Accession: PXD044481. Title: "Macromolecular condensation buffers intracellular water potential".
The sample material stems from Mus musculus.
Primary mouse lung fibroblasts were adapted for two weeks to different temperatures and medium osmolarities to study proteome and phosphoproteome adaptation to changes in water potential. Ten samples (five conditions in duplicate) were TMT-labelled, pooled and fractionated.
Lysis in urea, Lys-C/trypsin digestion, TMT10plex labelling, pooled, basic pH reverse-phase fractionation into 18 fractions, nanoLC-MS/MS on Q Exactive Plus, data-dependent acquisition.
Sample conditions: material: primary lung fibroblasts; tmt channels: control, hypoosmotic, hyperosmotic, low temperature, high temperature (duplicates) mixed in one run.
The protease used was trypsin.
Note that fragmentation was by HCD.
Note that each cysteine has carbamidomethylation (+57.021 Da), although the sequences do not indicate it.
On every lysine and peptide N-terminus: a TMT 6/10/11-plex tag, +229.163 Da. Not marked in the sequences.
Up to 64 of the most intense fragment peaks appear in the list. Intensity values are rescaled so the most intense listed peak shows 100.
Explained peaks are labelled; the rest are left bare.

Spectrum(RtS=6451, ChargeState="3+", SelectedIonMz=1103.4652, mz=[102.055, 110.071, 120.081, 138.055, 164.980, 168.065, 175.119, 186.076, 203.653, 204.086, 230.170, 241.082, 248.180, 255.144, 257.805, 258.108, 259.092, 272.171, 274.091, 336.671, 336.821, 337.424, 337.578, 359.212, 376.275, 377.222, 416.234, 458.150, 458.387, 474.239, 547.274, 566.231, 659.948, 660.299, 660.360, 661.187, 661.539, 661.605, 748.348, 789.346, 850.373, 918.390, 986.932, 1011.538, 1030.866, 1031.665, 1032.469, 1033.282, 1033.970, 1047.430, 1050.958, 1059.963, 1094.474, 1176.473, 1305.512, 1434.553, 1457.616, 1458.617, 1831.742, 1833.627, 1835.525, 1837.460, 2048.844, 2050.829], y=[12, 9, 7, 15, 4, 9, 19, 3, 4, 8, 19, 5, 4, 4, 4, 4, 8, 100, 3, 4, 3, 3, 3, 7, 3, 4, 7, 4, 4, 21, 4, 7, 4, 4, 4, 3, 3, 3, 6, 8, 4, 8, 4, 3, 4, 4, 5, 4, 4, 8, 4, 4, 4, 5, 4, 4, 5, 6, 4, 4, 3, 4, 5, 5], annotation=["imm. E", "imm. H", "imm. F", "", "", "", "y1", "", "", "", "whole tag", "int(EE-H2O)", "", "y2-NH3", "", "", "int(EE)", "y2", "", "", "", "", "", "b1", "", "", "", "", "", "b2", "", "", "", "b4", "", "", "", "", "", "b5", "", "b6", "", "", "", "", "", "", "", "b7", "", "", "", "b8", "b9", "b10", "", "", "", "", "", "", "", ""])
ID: EN[+0.9840]GEEEEEEEAEFGEEDLFHQQGDPR
Reliability: very likely
Theoretical neutral mass: 3307.3752 Da
Precursor mass error: -0.4 ppm
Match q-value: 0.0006
Protein's organism: Mus musculus
Residues whose order the peaks leave open: G3-E4, A11-D24